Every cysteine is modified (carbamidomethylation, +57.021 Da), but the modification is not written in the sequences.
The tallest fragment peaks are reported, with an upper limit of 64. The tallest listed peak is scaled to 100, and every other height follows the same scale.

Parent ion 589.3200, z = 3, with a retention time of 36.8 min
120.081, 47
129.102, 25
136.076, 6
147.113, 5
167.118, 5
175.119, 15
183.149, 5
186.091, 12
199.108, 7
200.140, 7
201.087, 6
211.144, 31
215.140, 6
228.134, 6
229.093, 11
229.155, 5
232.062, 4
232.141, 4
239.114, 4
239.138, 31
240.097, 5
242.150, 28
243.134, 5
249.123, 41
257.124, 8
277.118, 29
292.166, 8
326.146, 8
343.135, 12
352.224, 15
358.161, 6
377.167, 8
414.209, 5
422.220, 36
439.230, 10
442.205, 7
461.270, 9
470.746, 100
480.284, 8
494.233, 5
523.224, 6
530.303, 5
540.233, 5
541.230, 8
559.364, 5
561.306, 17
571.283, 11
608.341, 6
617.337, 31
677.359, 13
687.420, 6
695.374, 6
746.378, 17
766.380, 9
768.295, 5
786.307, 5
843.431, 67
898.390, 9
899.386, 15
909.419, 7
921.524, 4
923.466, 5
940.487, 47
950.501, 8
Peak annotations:
470.746: y8++
843.431: y7
940.487: y8
422.220: y7++
617.337: y5
239.138: b2-H2O
211.144: internal LP
242.150: internal LQ
746.378: y6
352.224: b3-H2O
175.119: y1
257.124: internal QQ
480.284: b4-H2O
200.140: internal QV-CO
695.374: b6-H2O
228.134: internal QV
608.341: b5-H2O
229.155: a2
530.303: y4
923.466: y8-NH3
183.149: internal LP-CO
Putative peptide: [Acetyl]-TLLQQSLPPESQQVR
Confidence: 90%
Modified residues: acetylation on the N-terminus
Calculated monoisotopic mass: 1764.9370 Da
Mass error: +0.7 ppm
Explained intensity: 52%
Protein's organism: Homo sapiens
Observed mass: 1764.938 Da

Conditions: Source species: Homo sapiens. Digestion enzyme: trypsin. Fragmentation was done with HCD.